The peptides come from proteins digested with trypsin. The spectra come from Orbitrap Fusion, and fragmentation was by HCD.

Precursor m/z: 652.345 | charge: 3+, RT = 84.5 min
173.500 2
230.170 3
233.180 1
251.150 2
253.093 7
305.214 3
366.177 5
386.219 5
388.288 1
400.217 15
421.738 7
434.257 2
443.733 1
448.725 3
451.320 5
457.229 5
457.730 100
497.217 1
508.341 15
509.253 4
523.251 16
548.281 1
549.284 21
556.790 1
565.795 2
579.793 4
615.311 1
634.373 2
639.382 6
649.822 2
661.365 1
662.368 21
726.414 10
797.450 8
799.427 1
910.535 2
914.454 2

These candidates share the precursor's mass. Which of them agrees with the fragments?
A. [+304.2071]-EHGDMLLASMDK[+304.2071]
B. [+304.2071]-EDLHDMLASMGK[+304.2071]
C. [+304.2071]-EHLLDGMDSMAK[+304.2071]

It is B, [+304.2071]-EDLHDMLASMGK[+304.2071]. Compare the matched b and y ions: 2 for A, 16 for B and 2 for C.

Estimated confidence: 0.99
Peak annotations: 451.320 -> y1 +K[+304.2071], 508.341 -> y2 +G, 639.382 -> y3 +M, 726.414 -> y4 +S, 797.450 -> y5 +A, 910.535 -> y6 +L, 434.257 -> b1 +[+304.2071]-E, 549.284 -> b2 +D, 662.368 -> b3 +L, 799.427 -> b4 +H, 400.217 -> b4++, 914.454 -> b5 +D, 457.730 -> b5++, 523.251 -> b6++ +M, 579.793 -> b7++ +L, 615.311 -> b8++ +A, 448.725 -> b5-H2O++, 649.822 -> b9-H2O++, 634.373 -> a3, 251.150 -> internal-LH, 253.093 -> internal-HD, 366.177 -> internal-DLH, 497.217 -> internal-LHDM, 305.214 -> cleaved tag